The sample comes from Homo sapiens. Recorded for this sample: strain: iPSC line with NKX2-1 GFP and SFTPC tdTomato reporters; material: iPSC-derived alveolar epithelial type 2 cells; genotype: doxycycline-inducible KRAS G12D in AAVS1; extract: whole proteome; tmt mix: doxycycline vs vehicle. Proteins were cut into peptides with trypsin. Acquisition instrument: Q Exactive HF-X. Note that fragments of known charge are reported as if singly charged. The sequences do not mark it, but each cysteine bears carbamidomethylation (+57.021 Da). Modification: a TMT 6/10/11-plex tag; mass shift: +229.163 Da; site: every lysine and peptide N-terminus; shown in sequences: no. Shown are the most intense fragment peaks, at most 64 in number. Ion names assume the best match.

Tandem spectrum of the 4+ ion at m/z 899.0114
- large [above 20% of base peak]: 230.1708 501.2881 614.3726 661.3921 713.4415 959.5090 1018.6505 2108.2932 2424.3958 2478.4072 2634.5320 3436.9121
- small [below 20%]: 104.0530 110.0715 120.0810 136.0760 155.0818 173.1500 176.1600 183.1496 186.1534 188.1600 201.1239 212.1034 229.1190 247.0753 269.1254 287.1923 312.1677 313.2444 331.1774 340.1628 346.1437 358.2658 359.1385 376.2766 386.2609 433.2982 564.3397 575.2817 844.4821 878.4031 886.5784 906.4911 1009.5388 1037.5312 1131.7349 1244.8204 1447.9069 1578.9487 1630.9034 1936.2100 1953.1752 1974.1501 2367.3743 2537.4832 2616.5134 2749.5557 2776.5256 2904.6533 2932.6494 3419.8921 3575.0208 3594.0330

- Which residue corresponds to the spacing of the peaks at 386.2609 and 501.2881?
  Measured gap 115.0272 versus residue mass 115.0269: a match to aspartate (D).

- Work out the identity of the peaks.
  376.2766 (y1 +K) | 433.2982 (y2 +G) | 564.3397 (y3 +M) | 661.3921 (y4 +P) | 1018.6505 (y5 +K) | 1131.7349 (y6 +L) | 1244.8204 (y7 +L) | 1578.9487 (y10 +GYN) | 1936.2100 (y11 +K) | 2108.2932 (y13 +TA) | 2367.3743 (y16 +GSD) | 2424.3958 (y17 +G) | 2537.4832 (y18 +L) | 2634.5320 (y19 +P) | 2749.5557 (y20 +D) | 287.1923 (b1 +G) | 386.2609 (b2 +V) | 501.2881 (b3 +D) | 614.3726 (b4 +I) | 713.4415 (b5 +V) | 844.4821 (b6 +M) | 959.5090 (b7 +D) | 2932.6494 (b22) | 2616.5134 (y19-H2O) | 358.2658 (a2) | 2904.6533 (a22) | 201.1239 (int DI-CO) | 229.1190 (int DI) | 247.0753 (int MD) | 346.1437 (int VMD) | 104.0530 (imm(M)) | 136.0760 (imm(Y)) | 230.1708 (tag ion)

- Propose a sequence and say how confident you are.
  GVDIVMDPLGGSDTAKGYNLLKPMGK
P(correct): 99%